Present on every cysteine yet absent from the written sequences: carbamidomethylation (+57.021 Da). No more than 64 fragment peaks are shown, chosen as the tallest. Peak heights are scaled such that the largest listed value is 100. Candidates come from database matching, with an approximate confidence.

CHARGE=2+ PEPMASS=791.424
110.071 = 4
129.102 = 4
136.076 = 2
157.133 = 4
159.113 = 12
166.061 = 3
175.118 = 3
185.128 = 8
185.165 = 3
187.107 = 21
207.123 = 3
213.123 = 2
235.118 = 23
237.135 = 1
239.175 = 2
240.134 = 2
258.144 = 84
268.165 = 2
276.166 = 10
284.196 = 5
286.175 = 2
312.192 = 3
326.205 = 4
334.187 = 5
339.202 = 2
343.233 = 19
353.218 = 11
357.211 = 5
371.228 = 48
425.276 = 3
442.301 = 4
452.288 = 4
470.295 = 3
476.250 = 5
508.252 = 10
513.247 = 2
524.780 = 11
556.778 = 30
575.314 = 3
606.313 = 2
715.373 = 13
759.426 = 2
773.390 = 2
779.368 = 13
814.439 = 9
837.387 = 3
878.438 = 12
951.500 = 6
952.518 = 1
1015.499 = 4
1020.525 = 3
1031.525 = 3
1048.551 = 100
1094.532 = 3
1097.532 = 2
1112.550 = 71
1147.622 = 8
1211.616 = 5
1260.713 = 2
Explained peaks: 175.118 = y1 +R; 276.166 = y2 +T; 575.314 = y5 +GLE; 779.368 = y7 +GM[+15.9949]; 878.438 = y8 +V; 1015.499 = y9 +H; 508.252 = y9^2; 1112.550 = y10 +P; 556.778 = y10^2; 1211.616 = y11 +V; 606.313 = y11^2; 187.107 = b2 +SV; 258.144 = b3 +A; 371.228 = b4 +L; 470.295 = b5 +V; 715.373 = y7-CH4SO; 814.439 = y8-CH4SO; 951.500 = y9-CH4SO; 476.250 = y9-CH4SO^2; 1048.551 = y10-CH4SO; 1094.532 = y10-H2O; 524.780 = y10-CH4SO^2; 1147.622 = y11-CH4SO; 240.134 = b3-H2O; 353.218 = b4-H2O; 452.288 = b5-H2O; 159.113 = a2; 343.233 = a4; 442.301 = a5; 759.426 = prec-CH4SO^2; 157.133 = int(AL-CO); 185.128 = int(AL); 207.123 = int(PH-CO); 235.118 = int(PH); 237.135 = int(HV); 284.196 = int(VAL); 334.187 = int(VPH); 110.071 = imm H
Potential peptides: {"SVALVPHVGM[+15.9949]GLETR": "almost certain, 99%"}
Chemical formula: C68H116N20O21S
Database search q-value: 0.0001
Neutral mass: 1580.833 Da
Order not fixed by the main ion series: S1-V2, G9-M10, G11-E13

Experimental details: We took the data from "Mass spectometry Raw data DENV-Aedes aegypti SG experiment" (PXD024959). Species in the dataset: Aedes aegypti and Dengue virus. Digestion was done with trypsin.